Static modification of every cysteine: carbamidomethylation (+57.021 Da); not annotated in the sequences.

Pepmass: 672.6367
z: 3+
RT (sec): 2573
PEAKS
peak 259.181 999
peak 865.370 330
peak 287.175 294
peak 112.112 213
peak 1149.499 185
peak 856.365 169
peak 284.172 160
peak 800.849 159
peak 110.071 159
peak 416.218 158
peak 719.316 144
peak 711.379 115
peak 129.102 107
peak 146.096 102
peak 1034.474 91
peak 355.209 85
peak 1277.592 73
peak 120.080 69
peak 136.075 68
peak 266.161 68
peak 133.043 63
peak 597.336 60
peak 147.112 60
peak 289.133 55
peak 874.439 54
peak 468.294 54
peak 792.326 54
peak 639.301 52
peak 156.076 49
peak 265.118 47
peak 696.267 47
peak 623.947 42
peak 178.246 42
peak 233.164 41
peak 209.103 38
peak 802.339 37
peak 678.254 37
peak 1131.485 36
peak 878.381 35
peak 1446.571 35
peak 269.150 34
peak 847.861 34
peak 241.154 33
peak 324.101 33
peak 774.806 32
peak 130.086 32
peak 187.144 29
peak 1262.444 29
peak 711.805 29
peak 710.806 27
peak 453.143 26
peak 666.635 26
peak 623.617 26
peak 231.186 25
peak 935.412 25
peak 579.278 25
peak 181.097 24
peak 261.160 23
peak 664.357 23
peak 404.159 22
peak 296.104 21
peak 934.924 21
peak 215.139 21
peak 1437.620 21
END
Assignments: H immonium = 110.071, F immonium = 120.080, y1-H2O = 129.102, y1-NH3 = 130.086, C(cam) immonium = 133.043, Y immonium = 136.075, a1 = 146.096, y1 = 147.112, internal AH = 209.103, a2 = 259.181, y2-H2O = 266.161, y2 = 284.172, b2 = 287.175, internal CK = 289.133, internal YC-CO = 296.104, internal YC = 324.101, y3 = 355.209, internal CKD = 404.159, b3 = 416.218, internal EYC = 453.143, y4 = 468.294, b4 = 579.278, y5 = 597.336, y10^2 = 639.301, prec-H2O^3 = 666.635, y11-NH3^2 = 710.806, y6 = 711.379, y11^2 = 719.316, b11^2 = 774.806, y12^2 = 800.849, y13-H2O^2 = 856.365, y13^2 = 865.370, y7 = 874.439, y8 = 1034.474, y9-H2O = 1131.485, y9 = 1149.499, y10 = 1277.592, y11 = 1437.620
Proposed sequence: [+26.0157]-FLEYCKDCYNELAHK (0.65); alternatively anything else (0.35)

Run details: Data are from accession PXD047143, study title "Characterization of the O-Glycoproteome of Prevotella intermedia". The origin of the sample is Prevotella intermedia ATCC 25611 = DSM 20706. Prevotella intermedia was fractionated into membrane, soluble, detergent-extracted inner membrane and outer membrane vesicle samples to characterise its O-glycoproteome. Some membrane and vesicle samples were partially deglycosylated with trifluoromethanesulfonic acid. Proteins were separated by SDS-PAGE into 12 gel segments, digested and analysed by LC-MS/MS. Recorded for this sample: strain: ATCC 25611. Digestion enzyme: trypsin. Mass spectrometer used: Orbitrap Fusion Lumos.